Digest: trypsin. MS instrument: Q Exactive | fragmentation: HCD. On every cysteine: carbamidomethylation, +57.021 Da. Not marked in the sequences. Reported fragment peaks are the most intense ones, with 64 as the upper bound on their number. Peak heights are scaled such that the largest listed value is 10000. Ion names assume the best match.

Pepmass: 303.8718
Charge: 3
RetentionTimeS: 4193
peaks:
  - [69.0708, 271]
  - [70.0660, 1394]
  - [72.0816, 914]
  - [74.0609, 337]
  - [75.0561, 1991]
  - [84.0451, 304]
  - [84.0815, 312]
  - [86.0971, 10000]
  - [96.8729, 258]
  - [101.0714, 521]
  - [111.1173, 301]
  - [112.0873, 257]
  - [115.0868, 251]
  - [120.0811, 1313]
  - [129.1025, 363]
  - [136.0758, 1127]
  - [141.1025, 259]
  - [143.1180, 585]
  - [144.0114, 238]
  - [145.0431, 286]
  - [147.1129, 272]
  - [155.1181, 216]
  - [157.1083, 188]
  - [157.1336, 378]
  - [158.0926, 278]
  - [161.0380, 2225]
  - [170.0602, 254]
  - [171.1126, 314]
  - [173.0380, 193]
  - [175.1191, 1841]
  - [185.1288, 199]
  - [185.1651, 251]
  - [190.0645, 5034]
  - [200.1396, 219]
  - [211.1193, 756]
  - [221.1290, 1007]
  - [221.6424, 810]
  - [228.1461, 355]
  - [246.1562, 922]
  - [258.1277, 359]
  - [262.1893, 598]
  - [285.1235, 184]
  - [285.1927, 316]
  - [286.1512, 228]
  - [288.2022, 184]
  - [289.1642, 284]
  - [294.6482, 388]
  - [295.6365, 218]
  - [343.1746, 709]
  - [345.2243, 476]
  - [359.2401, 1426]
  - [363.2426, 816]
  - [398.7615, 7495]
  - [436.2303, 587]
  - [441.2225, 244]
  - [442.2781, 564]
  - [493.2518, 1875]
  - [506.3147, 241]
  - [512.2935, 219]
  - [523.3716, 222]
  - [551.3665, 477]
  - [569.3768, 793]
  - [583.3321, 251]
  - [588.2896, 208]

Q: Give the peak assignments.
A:
- y1, 175.1191
- y2, 246.1562
- y3, 359.2401
- y5, 569.3768
- y5++, 285.1927
- y6++, 363.2426
- y7++, 398.7615
- b2, 185.1288
- b5, 551.3665
- y1-H2O, 157.1083
- y1-NH3, 158.0926
- y2-H2O, 228.1461
- a2, 157.1336
- a5, 523.3716
- imm(P), 70.0660
- imm(L/I), 86.0971
- imm(R-NH3), 112.0873

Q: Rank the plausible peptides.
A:
  LARPLIAR [99%]

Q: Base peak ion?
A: At m/z 86.0971 the ion is imm(L/I), which denotes the immonium ion of leucine or isoleucine.

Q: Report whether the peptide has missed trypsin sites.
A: The peptide contains none.